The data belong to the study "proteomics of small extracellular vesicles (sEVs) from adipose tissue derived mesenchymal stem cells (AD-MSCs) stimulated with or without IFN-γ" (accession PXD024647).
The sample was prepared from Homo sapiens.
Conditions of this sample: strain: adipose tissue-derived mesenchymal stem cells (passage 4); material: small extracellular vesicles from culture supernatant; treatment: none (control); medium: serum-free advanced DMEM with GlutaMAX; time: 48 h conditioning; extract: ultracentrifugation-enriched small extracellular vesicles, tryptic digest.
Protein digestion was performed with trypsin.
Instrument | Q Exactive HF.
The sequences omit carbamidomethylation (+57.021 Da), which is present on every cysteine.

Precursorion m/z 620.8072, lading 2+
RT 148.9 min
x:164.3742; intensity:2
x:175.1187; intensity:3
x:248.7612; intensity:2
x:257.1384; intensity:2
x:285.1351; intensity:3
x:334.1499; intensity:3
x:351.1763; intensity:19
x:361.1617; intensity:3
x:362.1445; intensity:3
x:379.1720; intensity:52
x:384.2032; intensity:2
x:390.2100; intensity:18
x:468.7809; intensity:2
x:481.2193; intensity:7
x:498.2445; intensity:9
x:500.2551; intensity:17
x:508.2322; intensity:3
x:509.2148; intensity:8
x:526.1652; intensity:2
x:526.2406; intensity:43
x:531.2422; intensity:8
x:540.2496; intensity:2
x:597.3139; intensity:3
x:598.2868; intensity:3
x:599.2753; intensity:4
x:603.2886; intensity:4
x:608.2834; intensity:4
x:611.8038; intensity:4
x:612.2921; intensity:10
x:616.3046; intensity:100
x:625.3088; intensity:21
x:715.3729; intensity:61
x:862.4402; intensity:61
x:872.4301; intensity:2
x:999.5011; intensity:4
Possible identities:
- [Formyl]-VNHFVPEAGSR (0.85)
PTMs: formylation on the N-terminus; Molecular formula: C54H81N17O17; Explained intensity: 93%; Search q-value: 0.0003; Taxon: Homo sapiens; Neutral mass: 1239.600 Da; Stretches of unproven order: V1-N2, P6-E7, A8-S10
Peak identities: 616.3046 (y6); 862.4402 (y8); 715.3729 (y7); 379.1720 (b3); 526.2406 (b4); 625.3088 (b5); 351.1763 (a3); 390.2100 (y4); 500.2551 (y9^2+); 612.2921 (prec-NH3^2+); 498.2445 (a4); 509.2148 (b4-NH3); 608.2834 (b5-NH3); 999.5011 (y9); 611.8038 (prec-H2O^2+); 599.2753 (y6-NH3); 285.1351 (int. HF); 508.2322 (b4-H2O); 175.1187 (y1); 362.1445 (b3-NH3); 597.3139 (a5); 361.1617 (b3-H2O); 257.1384 (int. HF-CO); 384.2032 (int. HFV)